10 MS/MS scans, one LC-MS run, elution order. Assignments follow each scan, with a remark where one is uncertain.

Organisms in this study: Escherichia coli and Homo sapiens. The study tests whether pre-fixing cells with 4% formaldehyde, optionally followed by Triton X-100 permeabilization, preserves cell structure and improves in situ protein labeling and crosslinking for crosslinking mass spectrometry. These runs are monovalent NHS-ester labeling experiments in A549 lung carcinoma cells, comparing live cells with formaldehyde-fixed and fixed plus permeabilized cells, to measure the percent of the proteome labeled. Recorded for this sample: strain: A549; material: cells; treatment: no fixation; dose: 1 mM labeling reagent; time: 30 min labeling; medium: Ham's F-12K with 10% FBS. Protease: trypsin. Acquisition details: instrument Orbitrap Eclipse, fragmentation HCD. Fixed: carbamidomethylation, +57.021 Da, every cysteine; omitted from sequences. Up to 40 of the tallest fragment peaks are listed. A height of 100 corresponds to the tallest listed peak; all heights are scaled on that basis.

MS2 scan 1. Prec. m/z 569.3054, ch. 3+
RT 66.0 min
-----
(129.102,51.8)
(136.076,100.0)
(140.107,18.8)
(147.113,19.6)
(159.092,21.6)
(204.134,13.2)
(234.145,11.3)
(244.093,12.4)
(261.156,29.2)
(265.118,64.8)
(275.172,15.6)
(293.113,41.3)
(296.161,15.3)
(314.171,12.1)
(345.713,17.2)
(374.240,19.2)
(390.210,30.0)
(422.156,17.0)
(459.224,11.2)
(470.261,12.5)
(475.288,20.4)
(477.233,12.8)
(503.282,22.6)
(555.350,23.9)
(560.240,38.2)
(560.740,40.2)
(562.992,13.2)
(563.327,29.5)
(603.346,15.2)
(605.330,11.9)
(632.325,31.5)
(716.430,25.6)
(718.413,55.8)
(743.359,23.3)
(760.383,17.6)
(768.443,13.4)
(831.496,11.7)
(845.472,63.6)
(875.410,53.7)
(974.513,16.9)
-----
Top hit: IKEK(+56.03)YIDQEELNK
Conf.: fairly high, 85%
Matched intensity: 46%
Neutral mass: 1704.894 Da
Ions assigned: 147.113 (y1), 261.156 (y2), 374.240 (y3), 503.282 (y4), 632.325 (y5), 760.383 (y6), 875.410 (y7), 555.350 (b4), 718.413 (b5), 831.496 (b6), 129.102 (y1-H2O), 743.359 (y6-NH3), 459.224 (internal-EK(+56.03)Y-H2O), 477.233 (internal-EK(+56.03)Y), 605.330 (internal-KEK(+56.03)Y), 136.076 (Imm-Y)

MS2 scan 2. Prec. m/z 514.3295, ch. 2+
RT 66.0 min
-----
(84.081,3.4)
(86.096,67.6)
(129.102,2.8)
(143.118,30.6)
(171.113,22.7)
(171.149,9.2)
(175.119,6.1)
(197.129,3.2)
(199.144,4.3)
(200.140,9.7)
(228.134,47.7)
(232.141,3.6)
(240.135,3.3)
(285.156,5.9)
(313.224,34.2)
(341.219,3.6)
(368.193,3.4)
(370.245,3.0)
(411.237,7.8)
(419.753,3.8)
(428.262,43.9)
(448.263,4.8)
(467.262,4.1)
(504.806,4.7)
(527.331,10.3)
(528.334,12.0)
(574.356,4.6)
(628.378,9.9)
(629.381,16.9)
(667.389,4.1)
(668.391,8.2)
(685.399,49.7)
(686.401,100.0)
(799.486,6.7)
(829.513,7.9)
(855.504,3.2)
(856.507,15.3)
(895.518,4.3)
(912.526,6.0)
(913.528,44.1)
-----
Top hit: not identified
Neutral mass: 1026.644 Da

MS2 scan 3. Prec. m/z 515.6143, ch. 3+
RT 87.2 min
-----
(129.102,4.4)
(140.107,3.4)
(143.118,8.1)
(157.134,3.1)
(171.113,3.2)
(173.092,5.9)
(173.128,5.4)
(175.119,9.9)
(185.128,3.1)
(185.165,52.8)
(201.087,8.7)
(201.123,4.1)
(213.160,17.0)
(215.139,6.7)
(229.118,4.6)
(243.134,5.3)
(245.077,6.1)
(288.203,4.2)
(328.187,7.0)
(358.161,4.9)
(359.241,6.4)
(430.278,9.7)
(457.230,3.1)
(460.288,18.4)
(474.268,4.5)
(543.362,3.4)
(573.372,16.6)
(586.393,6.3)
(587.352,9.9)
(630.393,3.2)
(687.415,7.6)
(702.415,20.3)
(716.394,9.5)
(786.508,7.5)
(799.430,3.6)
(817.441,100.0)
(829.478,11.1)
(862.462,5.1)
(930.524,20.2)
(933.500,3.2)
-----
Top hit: GILAADESTGSIAK(+56.03)R
Conf.: low, 40%
Neutral mass: 1543.821 Da
Ions assigned: 175.119 (y1), 359.241 (y2), 430.278 (y3), 543.362 (y4), 630.393 (y5), 687.415 (y6), 171.113 (b2), 143.118 (a2)

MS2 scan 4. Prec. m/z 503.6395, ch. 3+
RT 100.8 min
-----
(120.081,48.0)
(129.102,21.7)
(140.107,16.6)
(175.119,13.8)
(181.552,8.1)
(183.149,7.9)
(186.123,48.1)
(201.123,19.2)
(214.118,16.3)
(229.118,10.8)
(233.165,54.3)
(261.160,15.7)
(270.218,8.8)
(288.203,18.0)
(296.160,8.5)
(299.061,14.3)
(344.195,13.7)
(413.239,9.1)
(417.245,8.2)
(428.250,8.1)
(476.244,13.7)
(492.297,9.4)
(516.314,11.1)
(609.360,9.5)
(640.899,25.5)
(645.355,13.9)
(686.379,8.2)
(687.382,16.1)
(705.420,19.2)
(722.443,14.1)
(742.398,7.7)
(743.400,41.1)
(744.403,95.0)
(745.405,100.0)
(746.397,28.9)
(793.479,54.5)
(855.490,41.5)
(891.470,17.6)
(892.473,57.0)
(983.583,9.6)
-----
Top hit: VEK(+56.03)LKPLEVELR
Conf.: fairly high, 90%
Matched intensity: 23%
Taxon: Homo sapiens
Neutral mass: 1507.897 Da
Ions assigned: 175.119 (y1), 288.203 (y2), 417.245 (y3), 516.314 (y4), 645.355 (y5), 855.490 (y7), 428.250 (y7++), 983.583 (y8), 492.297 (y8++), 640.899 (y10++), 705.420 (y11++), 229.118 (b2), 413.239 (b3), 201.123 (a2)

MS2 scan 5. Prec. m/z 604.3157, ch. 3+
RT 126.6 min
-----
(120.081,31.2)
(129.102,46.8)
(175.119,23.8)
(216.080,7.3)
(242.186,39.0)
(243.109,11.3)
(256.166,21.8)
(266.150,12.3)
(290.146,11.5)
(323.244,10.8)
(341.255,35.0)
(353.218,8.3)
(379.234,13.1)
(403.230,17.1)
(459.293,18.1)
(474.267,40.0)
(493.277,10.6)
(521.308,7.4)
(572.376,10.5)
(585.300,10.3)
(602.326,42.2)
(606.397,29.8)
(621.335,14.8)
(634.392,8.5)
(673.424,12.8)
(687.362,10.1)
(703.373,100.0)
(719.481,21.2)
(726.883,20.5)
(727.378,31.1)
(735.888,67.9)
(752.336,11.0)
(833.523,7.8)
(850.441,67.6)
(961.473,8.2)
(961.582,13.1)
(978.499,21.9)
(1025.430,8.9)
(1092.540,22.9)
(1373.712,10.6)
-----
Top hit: DREGFFTN(+0.98)GLTLGAK(+56.03)K
Conf.: low, 40%
Neutral mass: 1809.925 Da
Ions assigned: 459.293 (y4), 572.376 (y5), 673.424 (y6), 752.336 (b6), 1025.430 (b9), 129.102 (y1-H2O), 120.081 (Imm-F)

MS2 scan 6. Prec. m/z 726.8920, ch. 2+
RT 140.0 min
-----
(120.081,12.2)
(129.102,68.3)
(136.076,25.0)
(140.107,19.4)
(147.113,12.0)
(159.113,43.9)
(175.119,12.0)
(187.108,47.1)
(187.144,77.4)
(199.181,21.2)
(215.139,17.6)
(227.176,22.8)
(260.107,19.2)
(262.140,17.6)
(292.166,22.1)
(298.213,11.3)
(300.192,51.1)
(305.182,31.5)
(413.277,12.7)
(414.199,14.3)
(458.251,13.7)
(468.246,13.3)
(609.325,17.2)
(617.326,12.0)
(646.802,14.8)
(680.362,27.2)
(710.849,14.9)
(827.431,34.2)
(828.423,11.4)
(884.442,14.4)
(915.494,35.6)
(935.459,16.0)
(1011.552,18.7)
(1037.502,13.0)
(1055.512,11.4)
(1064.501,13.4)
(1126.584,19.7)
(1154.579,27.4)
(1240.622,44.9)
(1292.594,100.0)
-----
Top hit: VLNDK(+56.03)FASFIDK
Conf.: fairly high, 90%
Matched intensity: 26%
Taxon: Homo sapiens
Neutral mass: 1451.769 Da
Ions assigned: 147.113 (y1), 262.140 (y2), 609.325 (y5), 680.362 (y6), 827.431 (y7), 1011.552 (y8), 1126.584 (y9), 1240.622 (y10), 129.102 (y1-H2O), 120.081 (Imm-F)

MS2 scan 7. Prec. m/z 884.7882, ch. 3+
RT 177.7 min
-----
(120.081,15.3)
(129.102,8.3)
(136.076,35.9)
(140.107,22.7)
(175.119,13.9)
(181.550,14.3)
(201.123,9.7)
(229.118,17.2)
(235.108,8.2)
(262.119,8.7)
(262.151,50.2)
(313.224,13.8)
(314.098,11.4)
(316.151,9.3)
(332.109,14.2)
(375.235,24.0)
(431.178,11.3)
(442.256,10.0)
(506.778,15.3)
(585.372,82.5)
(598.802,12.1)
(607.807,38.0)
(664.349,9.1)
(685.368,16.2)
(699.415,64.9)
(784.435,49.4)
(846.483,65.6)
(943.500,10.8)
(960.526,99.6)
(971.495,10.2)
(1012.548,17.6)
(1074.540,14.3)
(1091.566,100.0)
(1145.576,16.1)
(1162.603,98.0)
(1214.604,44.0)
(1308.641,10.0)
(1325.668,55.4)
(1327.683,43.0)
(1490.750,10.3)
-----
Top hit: KK(+56.03)GWEVVESDLYAMNFNPIISR
Conf.: fairly high, 85%
Matched intensity: 95%
Taxon: Homo sapiens
Neutral mass: 2651.343 Da
Ions assigned: 175.119 (y1), 262.151 (y2), 375.235 (y3), 585.372 (y5), 699.415 (y6), 846.483 (y7), 960.526 (y8), 1091.566 (y9), 1162.603 (y10), 1325.668 (y11), 313.224 (b2), 685.368 (b5), 784.435 (b6), 442.256 (b7++), 1012.548 (b8), 506.778 (b8++), 1214.604 (b10), 607.807 (b10++), 1327.683 (b11), 664.349 (b11++), 1490.750 (b12), 943.500 (y8-NH3), 1074.540 (y9-NH3), 1145.576 (y10-NH3), 1308.641 (y11-NH3), 598.802 (b10-H2O++), 201.123 (internal-IS), 229.118 (internal-EV), 235.108 (internal-YA), 262.119 (internal-NF), 314.098 (internal-ESD-H2O), 316.151 (internal-VES), 332.109 (internal-ESD), 431.178 (internal-VESD), 120.081 (Imm-F), 136.076 (Imm-Y)

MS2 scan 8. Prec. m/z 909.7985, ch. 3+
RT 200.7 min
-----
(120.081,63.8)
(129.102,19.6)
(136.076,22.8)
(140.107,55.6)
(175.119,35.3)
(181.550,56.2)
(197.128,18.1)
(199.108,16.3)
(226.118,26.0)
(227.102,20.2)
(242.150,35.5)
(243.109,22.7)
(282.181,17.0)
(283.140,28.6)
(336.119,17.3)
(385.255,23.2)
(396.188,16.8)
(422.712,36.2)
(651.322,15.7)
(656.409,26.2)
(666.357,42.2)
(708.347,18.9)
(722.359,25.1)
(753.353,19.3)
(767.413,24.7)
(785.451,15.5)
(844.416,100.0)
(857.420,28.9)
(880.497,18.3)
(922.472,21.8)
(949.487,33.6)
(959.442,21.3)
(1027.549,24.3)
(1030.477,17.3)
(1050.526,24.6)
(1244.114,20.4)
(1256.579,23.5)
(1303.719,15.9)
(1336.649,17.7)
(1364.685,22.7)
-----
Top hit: FTDLFEK(+56.03)MVPVSVQQSLAAYNQR
Conf.: very low, 35%
Neutral mass: 2726.374 Da
Ions assigned: 175.119 (y1), 651.322 (y5), 722.359 (y6), 922.472 (y8), 1050.526 (y9), 1364.685 (y12), 753.353 (b6), 120.081 (Imm-F), 136.076 (Imm-Y)

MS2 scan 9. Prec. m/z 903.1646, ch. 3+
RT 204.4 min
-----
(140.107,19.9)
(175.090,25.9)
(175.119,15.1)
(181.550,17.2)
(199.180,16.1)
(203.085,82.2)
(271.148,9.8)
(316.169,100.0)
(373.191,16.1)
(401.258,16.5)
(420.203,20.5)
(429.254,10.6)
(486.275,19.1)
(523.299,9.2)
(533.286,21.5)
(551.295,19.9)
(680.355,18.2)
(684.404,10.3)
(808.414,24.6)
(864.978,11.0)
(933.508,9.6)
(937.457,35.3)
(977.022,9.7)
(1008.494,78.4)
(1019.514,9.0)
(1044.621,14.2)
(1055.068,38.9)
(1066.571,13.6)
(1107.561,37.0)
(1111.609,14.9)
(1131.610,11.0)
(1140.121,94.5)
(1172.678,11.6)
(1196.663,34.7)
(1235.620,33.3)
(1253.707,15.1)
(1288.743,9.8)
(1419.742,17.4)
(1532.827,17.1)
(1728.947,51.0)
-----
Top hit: MALIGLGVSHPVLK(+56.03)QVAEQFLNMR
Conf.: fairly high, 90%
Matched intensity: 82%
Taxon: Homo sapiens
Neutral mass: 2706.472 Da
Ions assigned: 175.119 (y1), 420.203 (y3), 533.286 (y4), 680.355 (y5), 808.414 (y6), 937.457 (y7), 1008.494 (y8), 1107.561 (y9), 1235.620 (y10), 1419.742 (y11), 1532.827 (y12), 1728.947 (y14), 864.978 (y14++), 933.508 (y15++), 977.022 (y16++), 1055.068 (y18++), 1111.609 (y19++), 1140.121 (y20++), 1196.663 (y21++), 203.085 (b2), 316.169 (b3), 429.254 (b4), 486.275 (b5), 1288.743 (b13), 1131.610 (y20-NH3++), 175.090 (a2), 401.258 (a4)

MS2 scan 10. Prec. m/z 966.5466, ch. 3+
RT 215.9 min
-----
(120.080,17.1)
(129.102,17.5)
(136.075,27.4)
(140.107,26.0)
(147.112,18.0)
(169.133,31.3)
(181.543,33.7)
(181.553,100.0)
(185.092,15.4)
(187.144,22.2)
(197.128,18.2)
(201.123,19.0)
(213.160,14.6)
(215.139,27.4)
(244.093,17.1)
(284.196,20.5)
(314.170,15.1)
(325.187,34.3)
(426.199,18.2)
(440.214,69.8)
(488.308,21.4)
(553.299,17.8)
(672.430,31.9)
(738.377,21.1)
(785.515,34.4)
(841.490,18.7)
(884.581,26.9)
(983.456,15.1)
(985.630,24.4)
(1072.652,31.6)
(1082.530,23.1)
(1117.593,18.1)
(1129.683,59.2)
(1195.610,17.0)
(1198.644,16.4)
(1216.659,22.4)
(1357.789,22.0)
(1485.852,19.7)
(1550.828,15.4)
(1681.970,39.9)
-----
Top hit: TIIGSFN(+0.98)GALAAVPVQDLGSTVIK(+56.03)EVLK
Conf.: low, 40%
Neutral mass: 2896.618 Da
Ions assigned: 147.112 (y1), 488.308 (y4), 672.430 (y5), 785.515 (y6), 884.581 (y7), 985.630 (y8), 1072.652 (y9), 1129.683 (y10), 1357.789 (y12), 1485.852 (y13), 1681.970 (y15), 841.490 (y15++), 215.139 (b2), 1117.593 (b12), 1216.659 (b13), 129.102 (y1-H2O), 197.128 (b2-H2O), 1198.644 (b13-H2O), 187.144 (a2), 201.123 (internal-TV), 213.160 (internal-VI), 244.093 (internal-QD), 284.196 (internal-IIG), 314.170 (internal-K(+56.03)E), 325.187 (internal-PVQ), 440.214 (internal-PVQD), 553.299 (internal-PVQDL), 120.080 (Imm-F)